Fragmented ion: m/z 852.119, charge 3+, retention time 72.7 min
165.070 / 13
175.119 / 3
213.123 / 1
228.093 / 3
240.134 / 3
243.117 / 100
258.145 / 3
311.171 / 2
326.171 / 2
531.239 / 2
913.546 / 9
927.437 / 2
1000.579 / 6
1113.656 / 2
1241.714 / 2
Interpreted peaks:
  175.12 y1
  913.55 y9
  1000.58 y10
  1113.66 y11
  1241.71 y13
  258.15 b2
  531.24 b5
  927.44 b9
  240.13 b2-H2O
  311.17 b3-H2O
  326.17 internal DPL
Match: (+57.02)-VTASDPLDALGSEGALSPGGLTSLLR
Est. probability: 40%
Lower-ranked matches: something else (prob. 60%)
Neutral mass: 2553.335 Da

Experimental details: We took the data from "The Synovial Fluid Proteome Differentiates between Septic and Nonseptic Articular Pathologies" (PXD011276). This sample is of Equus caballus origin. Sample details: material: synovial fluid; health: healthy; collection: post mortem, abattoir; extract: ProteoMiner low-abundance protein enrichment, on-bead tryptic digest. The protease used was trypsin. Instrument: Q Exactive.